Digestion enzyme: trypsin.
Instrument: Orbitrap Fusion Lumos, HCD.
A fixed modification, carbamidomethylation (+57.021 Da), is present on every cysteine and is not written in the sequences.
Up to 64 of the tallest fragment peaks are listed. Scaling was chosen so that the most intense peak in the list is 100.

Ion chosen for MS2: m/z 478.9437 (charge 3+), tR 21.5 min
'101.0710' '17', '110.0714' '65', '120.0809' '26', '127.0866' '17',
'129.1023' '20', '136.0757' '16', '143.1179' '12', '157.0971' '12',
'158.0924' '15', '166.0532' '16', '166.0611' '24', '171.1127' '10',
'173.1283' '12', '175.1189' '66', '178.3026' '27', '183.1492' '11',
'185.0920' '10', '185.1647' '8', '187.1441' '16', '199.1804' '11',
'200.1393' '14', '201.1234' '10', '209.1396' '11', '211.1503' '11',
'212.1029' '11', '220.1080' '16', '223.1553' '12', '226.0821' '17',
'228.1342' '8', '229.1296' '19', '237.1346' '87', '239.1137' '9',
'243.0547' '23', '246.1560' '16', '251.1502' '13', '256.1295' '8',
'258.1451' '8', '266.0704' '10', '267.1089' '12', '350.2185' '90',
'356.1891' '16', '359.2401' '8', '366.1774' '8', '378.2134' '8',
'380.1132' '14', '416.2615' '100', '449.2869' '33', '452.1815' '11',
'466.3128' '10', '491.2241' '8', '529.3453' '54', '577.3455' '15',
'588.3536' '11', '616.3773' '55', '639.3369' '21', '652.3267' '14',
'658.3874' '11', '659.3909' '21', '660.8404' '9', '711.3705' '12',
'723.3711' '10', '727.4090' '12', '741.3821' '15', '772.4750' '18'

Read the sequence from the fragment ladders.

The precursor m/z of 478.9437 at charge 3+ translates to a neutral mass of 1433.809 Da.

y series from the C-terminal end, starting value H2O + H+ (19.018):
y1 175.1189: +156.1011 = R
y2 246.1560: +71.0371 = A
y3 359.2401: +113.0841 = L/I
y4 416.2615: +57.0214 = G
y5 529.3453: +113.0838 = L/I
y6 616.3773: +87.0320 = S
From the last y ion up to MH+: 818.44 = a stretch that the mass alone does not identify

b series | from N-terminus | start H+ (1.007):
b2 237.1346: +236.1273 = a gap (could be H + V, in either order)
b3 350.2185: +113.0839 = L/I
b4 449.2869: +99.0684 = V
b5 577.3455: +128.0586 = Q

Between the cleavages of b 577.3455 and y 616.3773, by the precursor mass: 242.10 = a gap (could be N + Q, in either order)

So far the sequence reads <236.1273>LVQ<242.10>SLGLAR, with masses in place of the unread parts. L stands for leucine or isoleucine, which have the same mass.

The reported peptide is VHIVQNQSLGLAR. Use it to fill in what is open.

- VH: calculated 236.127, observed 236.1273
- NQ: calculated 242.102, observed 242.10
Its calculated mass is 1433.810 Da, and the precursor gives 1433.809.

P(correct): 0.99
Explained peaks:
m/z 416.2615: y4
m/z 350.2185: b3
m/z 237.1346: b2
m/z 175.1189: y1
m/z 110.0714: imm. H
m/z 616.3773: y6
m/z 529.3453: y5
m/z 449.2869: b4
m/z 229.1296: y2-NH3
m/z 101.0710: imm. Q
m/z 246.1560: y2
m/z 577.3455: b5
m/z 158.0924: y1-NH3
m/z 200.1393: internal VQ-CO
m/z 251.1502: internal HI
m/z 727.4090: y7-NH3
m/z 173.1283: internal SL-CO
m/z 223.1553: internal HI-CO
m/z 143.1179: internal LG-CO
m/z 209.1396: a2
m/z 171.1127: internal LG
m/z 201.1234: internal SL
m/z 258.1451: internal SLG
m/z 359.2401: y3
m/z 228.1342: internal VQ